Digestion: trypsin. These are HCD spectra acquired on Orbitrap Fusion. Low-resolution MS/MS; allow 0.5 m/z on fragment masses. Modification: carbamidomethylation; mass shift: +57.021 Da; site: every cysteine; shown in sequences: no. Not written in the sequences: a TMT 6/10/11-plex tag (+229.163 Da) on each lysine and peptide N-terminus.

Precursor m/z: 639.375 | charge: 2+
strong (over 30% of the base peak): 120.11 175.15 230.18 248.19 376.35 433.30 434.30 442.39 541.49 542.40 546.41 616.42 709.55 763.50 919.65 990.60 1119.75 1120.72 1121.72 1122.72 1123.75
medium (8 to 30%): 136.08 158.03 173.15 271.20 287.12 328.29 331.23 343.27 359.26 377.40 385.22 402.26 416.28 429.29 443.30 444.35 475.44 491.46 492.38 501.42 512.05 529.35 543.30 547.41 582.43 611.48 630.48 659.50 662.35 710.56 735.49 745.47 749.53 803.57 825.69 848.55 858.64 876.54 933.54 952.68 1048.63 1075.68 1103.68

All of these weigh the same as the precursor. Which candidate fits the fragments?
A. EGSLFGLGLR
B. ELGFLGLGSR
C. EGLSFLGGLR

Best fit: C

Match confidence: secure
Peaks accounted for:
immonium F: 120.11
y1: 175.15
y2-NH3: 271.20
y3-NH3: 328.29
a1: 331.23
b1: 359.26
y4: 402.26
b2: 416.28
a3: 501.42
b3: 529.35
b4: 616.42
precursor-H2O^2: 630.48
y6: 662.35
a5: 735.49
b5-H2O: 745.47
y7: 749.53
b5: 763.50
a6: 848.55
b6-H2O: 858.64
b6: 876.54
y9: 919.65
b7: 933.54
b8: 990.60
a9: 1075.68
b9: 1103.68